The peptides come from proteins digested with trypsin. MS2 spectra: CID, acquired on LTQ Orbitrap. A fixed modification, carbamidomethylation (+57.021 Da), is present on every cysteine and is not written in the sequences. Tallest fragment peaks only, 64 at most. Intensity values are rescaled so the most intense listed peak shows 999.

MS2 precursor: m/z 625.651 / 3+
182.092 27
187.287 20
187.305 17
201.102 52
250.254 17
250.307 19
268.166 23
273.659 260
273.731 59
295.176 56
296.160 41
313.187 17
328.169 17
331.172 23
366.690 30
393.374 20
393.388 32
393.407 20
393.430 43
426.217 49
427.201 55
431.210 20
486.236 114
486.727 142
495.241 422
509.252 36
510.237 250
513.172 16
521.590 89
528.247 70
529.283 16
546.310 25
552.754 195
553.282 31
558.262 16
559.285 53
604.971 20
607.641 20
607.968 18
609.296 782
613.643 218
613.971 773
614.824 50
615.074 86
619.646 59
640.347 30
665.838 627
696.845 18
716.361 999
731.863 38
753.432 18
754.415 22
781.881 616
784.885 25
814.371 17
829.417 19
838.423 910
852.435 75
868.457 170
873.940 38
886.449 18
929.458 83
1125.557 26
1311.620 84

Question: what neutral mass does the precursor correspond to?
With 1.00728 as the proton mass, (m/z − 1.00728) × 3 = 1873.931 Da.

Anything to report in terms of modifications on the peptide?
None to report.

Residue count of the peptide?
The peptide is 16 residues long.

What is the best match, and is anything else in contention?
QAIMTILDQEADTRNR
P(correct): 0.99

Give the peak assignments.
182.092 [b2-H2O] | 273.659 [y4^2] | 295.176 [b3-H2O] | 296.160 [b3-NH3] | 313.187 [b3] | 331.172 [y5^2] | 366.690 [y6^2] | 426.217 [b4-H2O] | 427.201 [b4-NH3] | 431.210 [y7^2] | 486.236 [y8-H2O^2] | 486.727 [y8-NH3^2] | 495.241 [y8^2] | 521.590 [y13^3] | 528.247 [b5-NH3] | 529.283 [y4-NH3] | 546.310 [y4] | 552.754 [y9^2] | 559.285 [y14^3] | 609.296 [y10^2] | 619.646 [precursor-H2O^3] | 640.347 [b6-H2O] | 665.838 [y11^2] | 716.361 [y12^2] | 753.432 [b7-H2O] | 754.415 [b7-NH3] | 781.881 [y13^2] | 784.885 [b14-H2O^2] | 829.417 [y14-H2O^2] | 838.423 [y14^2] | 868.457 [b8-H2O] | 873.940 [y15^2] | 1125.557 [b10-H2O] | 1311.620 [b12-H2O]